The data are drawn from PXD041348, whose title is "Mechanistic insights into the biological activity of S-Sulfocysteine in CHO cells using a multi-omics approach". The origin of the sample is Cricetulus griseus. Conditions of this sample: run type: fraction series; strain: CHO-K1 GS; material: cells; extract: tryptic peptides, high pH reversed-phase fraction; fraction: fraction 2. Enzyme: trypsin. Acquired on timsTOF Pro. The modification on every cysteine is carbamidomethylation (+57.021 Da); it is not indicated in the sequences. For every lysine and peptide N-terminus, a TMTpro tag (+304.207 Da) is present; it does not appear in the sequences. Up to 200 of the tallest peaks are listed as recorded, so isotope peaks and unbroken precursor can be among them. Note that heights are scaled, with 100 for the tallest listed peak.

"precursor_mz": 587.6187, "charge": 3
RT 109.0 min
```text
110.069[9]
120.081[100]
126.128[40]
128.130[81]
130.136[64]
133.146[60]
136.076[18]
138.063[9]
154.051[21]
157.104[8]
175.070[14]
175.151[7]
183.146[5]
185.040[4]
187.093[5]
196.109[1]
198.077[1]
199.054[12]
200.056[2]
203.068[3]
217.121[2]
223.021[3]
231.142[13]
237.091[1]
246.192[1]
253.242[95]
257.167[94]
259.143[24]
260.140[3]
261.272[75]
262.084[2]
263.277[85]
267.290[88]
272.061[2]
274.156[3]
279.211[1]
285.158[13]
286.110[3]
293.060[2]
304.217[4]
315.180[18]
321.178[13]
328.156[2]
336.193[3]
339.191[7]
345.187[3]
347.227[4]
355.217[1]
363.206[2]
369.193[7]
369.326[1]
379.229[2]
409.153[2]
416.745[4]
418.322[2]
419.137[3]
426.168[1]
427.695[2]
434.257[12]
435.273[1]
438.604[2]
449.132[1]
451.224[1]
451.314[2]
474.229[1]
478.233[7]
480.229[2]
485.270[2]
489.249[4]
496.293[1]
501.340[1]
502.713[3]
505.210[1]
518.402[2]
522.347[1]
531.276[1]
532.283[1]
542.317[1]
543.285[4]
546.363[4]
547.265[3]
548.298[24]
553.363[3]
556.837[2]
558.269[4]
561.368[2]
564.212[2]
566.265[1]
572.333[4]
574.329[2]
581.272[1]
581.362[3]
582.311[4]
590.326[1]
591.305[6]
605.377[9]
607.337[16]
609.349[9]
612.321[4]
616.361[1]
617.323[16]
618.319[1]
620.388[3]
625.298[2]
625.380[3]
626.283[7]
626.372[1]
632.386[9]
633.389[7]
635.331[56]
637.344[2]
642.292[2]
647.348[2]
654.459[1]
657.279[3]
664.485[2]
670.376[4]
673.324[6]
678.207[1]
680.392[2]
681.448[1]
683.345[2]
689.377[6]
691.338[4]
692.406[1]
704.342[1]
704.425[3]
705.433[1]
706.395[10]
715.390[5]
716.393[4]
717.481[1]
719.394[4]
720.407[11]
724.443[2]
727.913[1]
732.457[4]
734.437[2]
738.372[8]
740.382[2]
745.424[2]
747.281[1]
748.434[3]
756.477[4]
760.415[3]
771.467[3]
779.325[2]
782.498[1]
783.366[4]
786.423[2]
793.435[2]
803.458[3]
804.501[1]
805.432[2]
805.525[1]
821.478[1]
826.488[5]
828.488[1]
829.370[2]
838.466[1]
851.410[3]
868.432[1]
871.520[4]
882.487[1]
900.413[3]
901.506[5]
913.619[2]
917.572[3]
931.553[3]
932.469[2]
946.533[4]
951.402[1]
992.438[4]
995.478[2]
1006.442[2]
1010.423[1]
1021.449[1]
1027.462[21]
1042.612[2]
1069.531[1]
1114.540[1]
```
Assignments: 120.081 -> Imm-F | 128.130 -> reporter ion | 130.136 -> reporter ion | 133.146 -> reporter ion | 635.331 -> b3 | 126.128 -> reporter ion | 259.143 -> y2-NH3 | 548.298 -> b2 | 1027.462 -> y8 | 617.323 -> b3-H2O | 607.337 -> a3 | 434.257 -> b1 | 738.372 -> y6 | 478.233 -> y4 | 591.305 -> y5 | 345.187 -> y3-H2O | 1006.442 -> b6-NH3 | 531.276 -> b2-NH3 | 1010.423 -> y8-NH3 | 532.283 -> b2-NH3 13C
Likeliest peptide: ENSVCEFLDSTR [0.98]
Modifications: only the fixed ones; Formula: C67[13C]7H118N18[15N]2O27S; Explained intensity: 36%; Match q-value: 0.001